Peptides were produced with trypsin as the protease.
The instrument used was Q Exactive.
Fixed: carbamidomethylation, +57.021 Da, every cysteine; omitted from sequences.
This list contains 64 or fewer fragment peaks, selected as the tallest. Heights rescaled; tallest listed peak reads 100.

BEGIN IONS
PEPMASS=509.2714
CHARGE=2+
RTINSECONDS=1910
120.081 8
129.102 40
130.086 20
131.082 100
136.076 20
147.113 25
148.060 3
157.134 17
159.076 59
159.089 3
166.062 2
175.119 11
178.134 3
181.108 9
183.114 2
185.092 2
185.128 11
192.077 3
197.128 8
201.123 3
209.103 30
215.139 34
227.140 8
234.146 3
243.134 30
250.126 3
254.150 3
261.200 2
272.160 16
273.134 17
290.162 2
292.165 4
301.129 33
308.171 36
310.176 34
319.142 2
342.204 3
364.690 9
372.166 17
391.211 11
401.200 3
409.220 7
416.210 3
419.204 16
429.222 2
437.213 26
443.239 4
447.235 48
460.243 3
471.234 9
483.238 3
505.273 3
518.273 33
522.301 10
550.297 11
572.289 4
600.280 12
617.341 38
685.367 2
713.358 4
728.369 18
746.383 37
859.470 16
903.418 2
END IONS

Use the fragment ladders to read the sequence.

The precursor's neutral mass is 1016.528 Da, given m/z 509.2714 and charge 2+.

y-ion series, C-terminus onward, starting at 19.018 (water plus a proton):
y1 147.113: +128.095 = K
y2 310.176: +163.063 = Y
y3 447.235: +137.059 = H
y4 518.273: +71.038 = A
y5 617.341: +99.068 = V
y6 746.383: +129.042 = E
y7 859.470: +113.087 = L/I
From: last y ion; to: whole peptide (MH+); difference: 158.07 = a mass that would fit A + S, or G + T

Reading from the N-terminal end, the b series starts at a proton (1.007):
b2 159.076: +158.069 = a mass that would fit A + S, or G + T
b3 272.160: +113.084 = L/I
b4 401.200: +129.040 = E

From these steps alone: (158.069 Da)LEVAHYK. L is written for L/I.

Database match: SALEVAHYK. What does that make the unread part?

SA accounts for the 158.069 gap (calc. 158.069).
Its calculated mass is 1016.529 Da, and the precursor gives 1016.528.

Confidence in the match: 99%
Peak annotations: y1-H2O = 129.102 | y1-NH3 = 130.086 | a2 = 131.082 | Imm-Y = 136.076 | y1 = 147.113 | int(AL-CO) = 157.134 | b2 = 159.076 | int(AH-CO) = 181.108 | int(AL) = 185.128 | int(AH) = 209.103 | int(LE-CO) = 215.139 | int(LE) = 243.134 | b3-H2O = 254.150 | b3 = 272.160 | int(HY-CO) = 273.134 | y2-H2O = 292.165 | int(HY) = 301.129 | int(VAH) = 308.171 | y2 = 310.176 | int(LEV) = 342.204 | y6-H2O++ = 364.690 | int(AHY) = 372.166 | b4 = 401.200 | y3-H2O = 429.222 | int(EVAH) = 437.213 | y3 = 447.235 | int(VAHY) = 471.234 | y4 = 518.273 | y5 = 617.341 | y6-H2O = 728.369 | y6 = 746.383 | y7 = 859.470